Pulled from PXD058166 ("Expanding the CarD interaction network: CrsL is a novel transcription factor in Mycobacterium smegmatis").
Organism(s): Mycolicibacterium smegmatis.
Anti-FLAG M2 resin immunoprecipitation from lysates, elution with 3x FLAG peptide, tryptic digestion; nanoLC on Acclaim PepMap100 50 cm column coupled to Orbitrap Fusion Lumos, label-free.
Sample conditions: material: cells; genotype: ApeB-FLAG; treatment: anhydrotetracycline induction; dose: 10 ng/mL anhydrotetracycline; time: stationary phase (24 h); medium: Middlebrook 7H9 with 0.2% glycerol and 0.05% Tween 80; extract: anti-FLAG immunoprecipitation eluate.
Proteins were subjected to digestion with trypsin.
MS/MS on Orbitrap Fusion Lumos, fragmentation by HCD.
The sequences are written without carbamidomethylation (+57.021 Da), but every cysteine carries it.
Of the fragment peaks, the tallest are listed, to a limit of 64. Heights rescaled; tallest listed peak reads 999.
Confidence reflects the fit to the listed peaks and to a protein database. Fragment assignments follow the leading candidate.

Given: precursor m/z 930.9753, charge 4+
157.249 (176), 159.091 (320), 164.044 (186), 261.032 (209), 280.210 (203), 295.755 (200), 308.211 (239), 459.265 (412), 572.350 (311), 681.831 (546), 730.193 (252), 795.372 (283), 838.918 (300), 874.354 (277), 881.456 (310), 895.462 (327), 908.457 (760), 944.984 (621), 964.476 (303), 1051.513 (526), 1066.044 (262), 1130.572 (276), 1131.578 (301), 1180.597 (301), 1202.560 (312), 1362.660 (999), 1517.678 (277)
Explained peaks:
459.265 y5
572.350 y6 +I
964.476 y9 +YND
1051.513 y10 +S
1362.660 y13 +PDV
681.831 y13(2+)
795.372 b7
908.457 b8 +I
838.918 b15(2+)
895.462 b16(2+) +L
944.984 b17(2+) +V
1066.044 b19(2+) +LE
1130.572 b20(2+) +E
Peptide: AGYAFERIPKAEVEDLVLEEVPDVSYNDIGGLGR
Confidence: 90%
Calculated mass: 3719.8683 Da; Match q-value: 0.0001; Protein match: Proteasome-associated ATPase (mpa, A0QZ54); Protein positions: 230-263; Protein's organism: Mycolicibacterium smegmatis; Observed mass: 3719.872 Da; Order taken from the database: A1-R7, P9-D15, L18-E19, P22-V24, Y26-D28, G30-R34